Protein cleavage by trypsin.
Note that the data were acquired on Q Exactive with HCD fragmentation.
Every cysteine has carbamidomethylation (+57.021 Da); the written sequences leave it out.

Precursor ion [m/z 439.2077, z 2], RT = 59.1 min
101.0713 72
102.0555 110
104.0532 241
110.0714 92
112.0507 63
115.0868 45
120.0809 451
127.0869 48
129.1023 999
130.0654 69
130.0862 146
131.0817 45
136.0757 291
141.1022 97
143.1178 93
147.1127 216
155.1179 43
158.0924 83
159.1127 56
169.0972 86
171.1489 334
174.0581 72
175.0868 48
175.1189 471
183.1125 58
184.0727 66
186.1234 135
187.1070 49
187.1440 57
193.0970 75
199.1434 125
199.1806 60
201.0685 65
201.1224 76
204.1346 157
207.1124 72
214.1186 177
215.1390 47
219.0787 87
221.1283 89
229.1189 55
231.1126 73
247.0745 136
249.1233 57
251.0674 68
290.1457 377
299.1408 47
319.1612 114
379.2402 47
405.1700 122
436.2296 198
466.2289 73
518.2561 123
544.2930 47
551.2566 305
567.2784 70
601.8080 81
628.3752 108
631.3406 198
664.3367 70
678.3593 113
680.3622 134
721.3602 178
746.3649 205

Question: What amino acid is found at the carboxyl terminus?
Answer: That is arginine (R).

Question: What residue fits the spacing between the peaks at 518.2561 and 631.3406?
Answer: A residue mass of 113.0841, that of leucine or isoleucine (L/I), matches the observed gap of 113.0845.

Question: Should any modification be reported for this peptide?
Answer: The answer is no.

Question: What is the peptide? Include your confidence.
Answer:
* MDLIDDR	near certain, 99%

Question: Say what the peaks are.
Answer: 104.05 immonium M, 158.09 y1-NH3, 175.12 y1, 219.08 a2, 247.07 b2, 290.15 y2, 405.17 y3, 518.26 y4, 631.34 y5, 746.36 y6

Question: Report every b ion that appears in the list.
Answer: b2.

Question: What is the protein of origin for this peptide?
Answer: Uncharacterized protein (D9Q98_010584, A0A9D4TQP5), residues 62 to 68.